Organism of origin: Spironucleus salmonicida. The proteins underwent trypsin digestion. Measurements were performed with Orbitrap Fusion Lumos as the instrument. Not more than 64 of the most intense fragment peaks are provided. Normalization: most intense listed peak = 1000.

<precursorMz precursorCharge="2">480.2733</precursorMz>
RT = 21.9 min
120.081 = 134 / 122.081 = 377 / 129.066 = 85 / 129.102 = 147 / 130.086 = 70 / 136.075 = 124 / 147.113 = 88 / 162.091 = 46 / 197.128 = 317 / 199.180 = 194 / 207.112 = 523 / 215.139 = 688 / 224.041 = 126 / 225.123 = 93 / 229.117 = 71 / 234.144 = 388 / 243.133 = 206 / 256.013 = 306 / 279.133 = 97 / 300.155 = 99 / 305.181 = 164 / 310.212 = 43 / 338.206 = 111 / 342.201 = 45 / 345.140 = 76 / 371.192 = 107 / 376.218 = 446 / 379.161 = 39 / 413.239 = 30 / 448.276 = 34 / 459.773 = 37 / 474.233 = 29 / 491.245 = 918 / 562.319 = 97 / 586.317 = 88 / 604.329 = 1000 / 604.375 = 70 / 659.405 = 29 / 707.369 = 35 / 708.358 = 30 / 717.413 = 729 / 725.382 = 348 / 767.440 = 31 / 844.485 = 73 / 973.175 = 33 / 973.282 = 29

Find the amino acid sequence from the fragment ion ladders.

Charge 2+ and m/z 480.2733 put the neutral mass of the precursor at 958.532 Da.

y series read C-terminus first; origin at water plus a proton (19.018):
y1 147.113: +128.095 = K
y2 234.144: +87.031 = S
y3 305.181: +71.037 = A
y4 376.218: +71.037 = A
y5 491.245: +115.027 = D
y6 604.329: +113.084 = L/I
y7 717.413: +113.084 = L/I
Taking the last y ion from MH+ leaves 242.13 = a gap that may be E + L/I, or K + N (this step gives no order)

Reading, N- to C-terminus: <gap 242.13>LLDAASK (unresolved stretches are given as masses). Read L as L or I.

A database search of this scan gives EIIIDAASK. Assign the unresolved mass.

The gap of 242.13 is EI, calculated 242.127.
Calculated mass 958.534 Da; observed 958.532 Da.

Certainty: very high
What each peak is: 129.102 (y1-H2O), 130.086 (y1-NH3), 147.113 (y1), 215.139 (a2), 225.123 (b2-H2O), 229.117 (ID internal), 234.144 (y2), 243.133 (b2), 300.155 (IDA internal), 305.181 (y3), 338.206 (b3-H2O), 342.201 (IID internal), 345.140 (DAAS internal), 371.192 (IDAA internal), 376.218 (y4), 413.239 (IIDA internal), 491.245 (y5), 586.317 (y6-H2O), 604.329 (y6), 717.413 (y7)